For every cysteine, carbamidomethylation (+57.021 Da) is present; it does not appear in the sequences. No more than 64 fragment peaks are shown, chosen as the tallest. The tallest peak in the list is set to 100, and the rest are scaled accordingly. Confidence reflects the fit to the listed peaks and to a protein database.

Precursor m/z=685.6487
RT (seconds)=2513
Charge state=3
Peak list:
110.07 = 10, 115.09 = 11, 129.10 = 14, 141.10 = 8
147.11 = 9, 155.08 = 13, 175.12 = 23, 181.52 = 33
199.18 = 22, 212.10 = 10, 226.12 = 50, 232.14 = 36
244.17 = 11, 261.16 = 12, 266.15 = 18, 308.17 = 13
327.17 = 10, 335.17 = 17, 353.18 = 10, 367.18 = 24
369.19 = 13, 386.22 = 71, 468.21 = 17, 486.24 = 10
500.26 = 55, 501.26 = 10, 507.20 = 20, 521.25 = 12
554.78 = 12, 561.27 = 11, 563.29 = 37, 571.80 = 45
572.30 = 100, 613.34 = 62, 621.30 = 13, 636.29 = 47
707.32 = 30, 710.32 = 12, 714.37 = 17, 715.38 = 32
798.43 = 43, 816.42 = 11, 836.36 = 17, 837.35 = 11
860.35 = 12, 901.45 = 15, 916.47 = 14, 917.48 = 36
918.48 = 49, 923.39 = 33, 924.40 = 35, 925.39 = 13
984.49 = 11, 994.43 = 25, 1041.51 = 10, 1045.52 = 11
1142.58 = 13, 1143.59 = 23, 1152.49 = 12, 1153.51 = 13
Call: AGAEGVCGASGPGGENALNPGGR [90%]
Elemental formula: C81H131N29O32S
Error: +0.3 ppm
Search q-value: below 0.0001
Source protein: RFTS domain-containing protein (TGME49_228120, S8GFS8)
Position in protein: 2402-2424
Taxon: Toxoplasma gondii
Measured neutral mass: 2053.924 Da
Order taken from the database: A1-S10, G11-P12, G14-E15, N16-A17, P20-G21
Peak assignments: 386.22: y4; 613.34: y6; 500.26: y5; 798.43: y8; 232.14: y2; 175.12: y1; 369.19: y4-NH3; 860.35: b10; 561.27: y12-NH3^2+; 984.49: y10; 1041.51: y11; 212.10: int(GPG)

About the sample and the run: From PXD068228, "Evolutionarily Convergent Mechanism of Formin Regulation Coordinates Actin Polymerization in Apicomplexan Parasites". Taxonomy: Toxoplasma gondii ME49. Sample details: strain: ME49; extract: in-gel tryptic digest. Enzymatic digestion was performed using trypsin. The instrument used was Orbitrap Eclipse.